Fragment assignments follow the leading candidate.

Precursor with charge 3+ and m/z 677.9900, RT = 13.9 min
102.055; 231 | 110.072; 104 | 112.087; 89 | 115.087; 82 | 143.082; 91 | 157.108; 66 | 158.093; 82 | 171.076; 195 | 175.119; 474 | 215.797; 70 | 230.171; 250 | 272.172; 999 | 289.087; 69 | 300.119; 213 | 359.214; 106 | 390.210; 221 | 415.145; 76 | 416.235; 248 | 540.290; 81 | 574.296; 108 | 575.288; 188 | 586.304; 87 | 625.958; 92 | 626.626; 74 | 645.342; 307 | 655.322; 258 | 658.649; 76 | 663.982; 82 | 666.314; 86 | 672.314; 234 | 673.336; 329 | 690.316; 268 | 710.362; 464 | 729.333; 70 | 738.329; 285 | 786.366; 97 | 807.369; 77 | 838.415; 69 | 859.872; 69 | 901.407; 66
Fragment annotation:
175.119	y1
272.172	y2
359.214	b1
575.288	b3
690.316	b4
738.329	b10 2+
157.108	y1-H2O
158.093	y1-NH3
540.290	y4-NH3
655.322	y5-NH3
807.369	b11-H2O 2+
672.314	p-NH3 3+
102.055	E immonium
112.087	R-NH3 immonium
230.171	intact tag
Best match: [TMT6plex]-ESEDREQEQDREPR
P(correct): 90%
PTMs: a TMT 6/10/11-plex tag on the N-terminus
Formula: C77[13C]4H131N26[15N]O34
Mass error: +1.2 ppm
Explained intensity: 52%
Backbone bonds with an ion: 6 of 13
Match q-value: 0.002
Species: Mus musculus
Measured neutral mass: 2030.948 Da
Order not shown by the fragments: S2-E3, R5-D10, R11-E12

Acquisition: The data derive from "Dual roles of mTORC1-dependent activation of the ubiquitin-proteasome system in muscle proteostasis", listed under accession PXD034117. The sample derives from Mus musculus. Conditions of this sample: material: skeletal muscle. Peptides were produced with trypsin as the protease. The measurements were made on Q Exactive HF.